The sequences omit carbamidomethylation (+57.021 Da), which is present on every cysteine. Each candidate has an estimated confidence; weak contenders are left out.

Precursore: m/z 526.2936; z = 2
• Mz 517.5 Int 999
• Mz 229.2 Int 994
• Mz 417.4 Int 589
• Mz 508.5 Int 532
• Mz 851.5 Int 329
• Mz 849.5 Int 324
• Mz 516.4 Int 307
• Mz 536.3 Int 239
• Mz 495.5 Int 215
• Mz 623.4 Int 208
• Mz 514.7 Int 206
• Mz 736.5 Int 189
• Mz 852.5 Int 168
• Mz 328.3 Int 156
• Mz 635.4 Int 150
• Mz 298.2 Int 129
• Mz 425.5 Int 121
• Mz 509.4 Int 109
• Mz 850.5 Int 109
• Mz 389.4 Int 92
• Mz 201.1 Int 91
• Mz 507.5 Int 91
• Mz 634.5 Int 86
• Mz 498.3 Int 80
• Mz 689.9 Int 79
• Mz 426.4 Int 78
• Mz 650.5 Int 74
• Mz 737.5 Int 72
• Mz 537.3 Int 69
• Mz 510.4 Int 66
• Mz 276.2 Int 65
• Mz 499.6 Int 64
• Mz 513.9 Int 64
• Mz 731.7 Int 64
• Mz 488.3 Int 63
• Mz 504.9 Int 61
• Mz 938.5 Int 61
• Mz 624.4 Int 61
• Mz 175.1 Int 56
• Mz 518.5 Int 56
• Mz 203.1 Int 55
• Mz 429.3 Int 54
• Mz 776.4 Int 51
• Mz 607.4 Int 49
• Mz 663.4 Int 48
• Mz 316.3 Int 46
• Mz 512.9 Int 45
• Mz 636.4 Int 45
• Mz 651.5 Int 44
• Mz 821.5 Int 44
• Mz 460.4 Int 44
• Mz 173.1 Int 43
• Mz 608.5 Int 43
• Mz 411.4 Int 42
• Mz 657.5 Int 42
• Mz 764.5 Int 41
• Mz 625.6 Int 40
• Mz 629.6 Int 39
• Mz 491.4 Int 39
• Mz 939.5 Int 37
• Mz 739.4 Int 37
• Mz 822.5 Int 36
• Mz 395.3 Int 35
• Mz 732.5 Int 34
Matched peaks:
ion	m/z
y1	175.1
y2	276.2
y3	389.4
y4	536.3
y5	635.4
y6	764.5
y7	851.5
y8	938.5
b2	201.1
b5	516.4
b6	663.4
b7	776.4
b5-H2O	498.3
a2	173.1
a5	488.3
a8	849.5
y7-H2O++ or b4	417.4
parent-H2O++	517.5
y4 13C	537.3
y5 13C	636.4
y7 13C	852.5
y8 13C	939.5
Possible peptides:
* ISSEVFLTR (99%)
PTMs: none; Formula: C47H78N12O15; Monoisotopic mass: 1050.5710 Da; Cleavages seen: 8 of 8; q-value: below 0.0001

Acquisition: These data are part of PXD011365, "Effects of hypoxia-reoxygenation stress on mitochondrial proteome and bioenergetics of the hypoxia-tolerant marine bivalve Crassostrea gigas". Species sampled: Magallana gigas. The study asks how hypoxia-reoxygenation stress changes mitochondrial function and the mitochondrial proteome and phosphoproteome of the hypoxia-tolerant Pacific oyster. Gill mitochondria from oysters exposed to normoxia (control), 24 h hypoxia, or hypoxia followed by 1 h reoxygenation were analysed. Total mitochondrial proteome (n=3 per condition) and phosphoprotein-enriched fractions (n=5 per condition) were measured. Conditions of this sample: material: gill mitochondria; extract: phosphoprotein-enriched mitochondrial proteins. The peptides come from proteins digested with trypsin. The fragment scans are low resolution (about ±0.5 m/z).